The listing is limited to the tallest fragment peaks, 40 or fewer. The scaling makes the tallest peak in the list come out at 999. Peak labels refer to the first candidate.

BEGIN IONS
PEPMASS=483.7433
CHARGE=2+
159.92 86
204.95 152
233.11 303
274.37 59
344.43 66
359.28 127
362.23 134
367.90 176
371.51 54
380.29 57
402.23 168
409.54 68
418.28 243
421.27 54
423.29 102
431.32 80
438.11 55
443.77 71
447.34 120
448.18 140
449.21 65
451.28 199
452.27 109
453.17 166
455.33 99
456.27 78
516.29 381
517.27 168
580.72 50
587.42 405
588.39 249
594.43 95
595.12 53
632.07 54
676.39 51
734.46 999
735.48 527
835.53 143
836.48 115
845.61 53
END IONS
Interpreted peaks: 274.37 y2 +VR | 516.29 y5 +GKG | 587.42 y6 +A | 734.46 y7 +M(+15.99) | 367.90 y7^2 | 835.53 y8 +T | 418.28 y8^2 | 233.11 b2 +MT | 380.29 b3 +M(+15.99) | 451.28 b4 +A | 362.23 b3-18 | 676.39 b7-17 | 517.27 y5 13C | 735.48 y7 13C
Proposed peptide: MTM(+15.99)AGKGVR
Estimated confidence: confident, 99%
Modified residues: oxidation on M3
Theoretical neutral mass: 965.4787 Da
Error: -6.8 ppm
Share of listed intensity explained: 60%
Order not fixed by the main ion series: G5-G7, V8-R9

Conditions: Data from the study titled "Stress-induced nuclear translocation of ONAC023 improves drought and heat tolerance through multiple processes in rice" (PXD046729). Sample: Oryza sativa. Experimental condition: strain: Zhonghua 11 (japonica); material: seedlings; extract: anti-FLAG immunoprecipitation, in-gel trypsin digest. Data acquired on LTQ Orbitrap Velos. Low-resolution MS/MS; allow 0.5 m/z on fragment masses.